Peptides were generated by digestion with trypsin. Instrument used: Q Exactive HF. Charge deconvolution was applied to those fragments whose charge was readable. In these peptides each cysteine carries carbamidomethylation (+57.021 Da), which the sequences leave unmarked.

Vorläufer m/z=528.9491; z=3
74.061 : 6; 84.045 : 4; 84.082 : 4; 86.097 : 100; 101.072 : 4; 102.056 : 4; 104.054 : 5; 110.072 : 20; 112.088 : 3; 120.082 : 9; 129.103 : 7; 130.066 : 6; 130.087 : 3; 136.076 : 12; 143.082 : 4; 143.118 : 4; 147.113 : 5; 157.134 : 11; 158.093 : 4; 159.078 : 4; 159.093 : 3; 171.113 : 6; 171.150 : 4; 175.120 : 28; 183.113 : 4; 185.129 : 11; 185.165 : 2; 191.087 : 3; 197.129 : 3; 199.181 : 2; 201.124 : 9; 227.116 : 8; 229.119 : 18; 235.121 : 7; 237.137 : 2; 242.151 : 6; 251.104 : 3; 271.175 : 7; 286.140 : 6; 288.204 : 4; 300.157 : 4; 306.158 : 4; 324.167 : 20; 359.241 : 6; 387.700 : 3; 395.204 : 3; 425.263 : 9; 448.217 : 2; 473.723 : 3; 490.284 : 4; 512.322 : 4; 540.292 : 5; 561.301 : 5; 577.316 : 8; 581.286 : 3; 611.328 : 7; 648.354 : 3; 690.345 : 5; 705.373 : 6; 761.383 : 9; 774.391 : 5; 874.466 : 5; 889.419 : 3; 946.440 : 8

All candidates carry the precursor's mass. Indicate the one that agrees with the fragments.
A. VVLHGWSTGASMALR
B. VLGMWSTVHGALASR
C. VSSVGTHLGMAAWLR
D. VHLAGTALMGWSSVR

Option A. Matched b and y ion counts: 7 for A, 2 for B, 2 for C and 2 for D.

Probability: 99%
Annotation: {"imm. T": 74.061, "imm. L/I": 86.097, "imm. M": 104.054, "imm. H": 110.072, "imm. R-NH3": 112.088, "AL-CO internal": 157.134, "y1-NH3": 158.093, "TG internal": 159.078, "imm. W": 159.093, "a2": 171.150, "y1": 175.120, "AL internal": 185.129, "y2-NH3": 271.175, "y2": 288.204, "y3": 359.241, "y8-NH3++": 395.204, "y4": 490.284, "y5": 577.316, "y6": 648.354, "y7": 705.373}